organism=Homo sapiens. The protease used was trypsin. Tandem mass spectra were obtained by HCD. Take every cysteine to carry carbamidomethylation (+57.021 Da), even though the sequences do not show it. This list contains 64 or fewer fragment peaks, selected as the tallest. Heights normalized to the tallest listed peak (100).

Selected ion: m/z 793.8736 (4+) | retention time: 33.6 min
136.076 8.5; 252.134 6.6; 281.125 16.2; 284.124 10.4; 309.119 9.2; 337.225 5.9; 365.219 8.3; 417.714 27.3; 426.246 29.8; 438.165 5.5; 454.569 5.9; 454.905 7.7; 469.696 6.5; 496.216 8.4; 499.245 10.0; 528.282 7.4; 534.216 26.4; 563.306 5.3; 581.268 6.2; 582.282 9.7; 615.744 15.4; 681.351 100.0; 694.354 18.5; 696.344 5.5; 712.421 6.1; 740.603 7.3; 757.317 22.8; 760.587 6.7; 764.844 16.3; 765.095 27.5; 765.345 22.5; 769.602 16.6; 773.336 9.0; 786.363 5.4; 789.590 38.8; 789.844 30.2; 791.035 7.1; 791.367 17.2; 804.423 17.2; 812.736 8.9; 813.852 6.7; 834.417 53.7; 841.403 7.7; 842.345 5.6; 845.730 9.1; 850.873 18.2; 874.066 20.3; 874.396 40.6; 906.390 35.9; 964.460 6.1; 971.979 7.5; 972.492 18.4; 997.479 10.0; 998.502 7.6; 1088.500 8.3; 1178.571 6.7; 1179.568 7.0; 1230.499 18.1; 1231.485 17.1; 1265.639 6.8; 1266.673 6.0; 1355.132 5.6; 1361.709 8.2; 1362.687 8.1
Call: ATGEHASM[Oxidation]HEYPGELGQPPGLYPSSHPPGR
Reliability: very likely
Also possible: none close
Chemical formula: C138H202N40O45S; Theoretical neutral mass: 3171.4468 Da; Error: +5.8 ppm; Bond coverage: 13 of 29; From protein: Voltage-dependent L-type calcium channel subunit beta-1 (CACNB1, Q02641); Observed mass: 3171.465 Da
Fragment assignments: y4 = 426.246; y5 = 563.306; y8 = 834.417; y8++ = 417.714; y9 = 997.479; y9++ = 499.245; y13 = 1361.709; y13++ = 681.351; y13+++ = 454.569; y19++ = 971.979; b5 = 496.216; b6++ = 284.124; b9++ = 469.696; b10++ = 534.216; b11 = 1230.499; b11++ = 615.744; b14++ = 757.317; b15++ = 813.852; b16++ = 842.345; b17++ = 906.390; b21++ = 1088.500; internal PPG = 252.134; internal PPGL = 365.219; internal PPGLY = 528.282; imm Y = 136.076; y13+++ 13C = 454.905